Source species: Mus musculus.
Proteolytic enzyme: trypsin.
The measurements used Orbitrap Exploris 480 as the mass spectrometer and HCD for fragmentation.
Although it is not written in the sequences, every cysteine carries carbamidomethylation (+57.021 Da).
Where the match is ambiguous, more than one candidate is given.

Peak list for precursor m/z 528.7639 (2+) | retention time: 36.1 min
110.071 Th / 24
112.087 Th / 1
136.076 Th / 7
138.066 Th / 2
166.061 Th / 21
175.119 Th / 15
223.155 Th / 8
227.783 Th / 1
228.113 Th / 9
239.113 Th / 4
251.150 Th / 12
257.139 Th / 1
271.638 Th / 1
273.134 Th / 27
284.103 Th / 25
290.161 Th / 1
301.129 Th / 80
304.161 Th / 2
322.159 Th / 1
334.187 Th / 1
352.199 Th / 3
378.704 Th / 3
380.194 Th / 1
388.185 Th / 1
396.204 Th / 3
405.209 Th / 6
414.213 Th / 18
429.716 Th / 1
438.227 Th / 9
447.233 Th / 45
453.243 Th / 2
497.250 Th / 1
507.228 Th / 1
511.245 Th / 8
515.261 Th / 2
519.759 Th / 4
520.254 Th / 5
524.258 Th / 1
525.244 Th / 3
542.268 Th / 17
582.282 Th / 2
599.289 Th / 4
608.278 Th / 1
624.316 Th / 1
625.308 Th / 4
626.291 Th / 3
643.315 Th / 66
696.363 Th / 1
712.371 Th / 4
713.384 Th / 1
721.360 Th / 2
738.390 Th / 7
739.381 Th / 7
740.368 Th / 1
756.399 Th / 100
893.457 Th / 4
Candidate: YHLTHTER
Reliability: 99%
Chemical formula: C46H69N15O14 | Theoretical neutral mass: 1055.5148 Da | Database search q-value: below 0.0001 | Measured neutral mass: 1055.513 Da | Stretches of unproven order: none
Matched peaks: Imm-H 110.071; Imm-R-NH3 112.087; Imm-Y 136.076; y(1) 175.119; internal HL-CO 223.155; internal TH 239.113; internal HL 251.150; y(4)^2 271.638; a(2) 273.134; b(2) 301.129; y(2) 304.161; y(5)^2 322.159; internal HLT-H2O 334.187; internal HLT 352.199; y(6)^2 378.704; y(3)-NH3 388.185; b(3)-H2O 396.204; y(3) 405.209; b(3) 414.213; y(7)-H2O^2 438.227; y(7)^2 447.233; internal LTHT 453.243; b(4)-H2O 497.250; b(4) 515.261; p-H2O^2 519.759; p-NH3^2 520.254; y(4)-H2O 524.258; y(4)-NH3 525.244; y(4) 542.268; y(5)-H2O 625.308; y(5)-NH3 626.291; y(5) 643.315; y(6)-H2O 738.390; y(6) 756.399; y(7) 893.457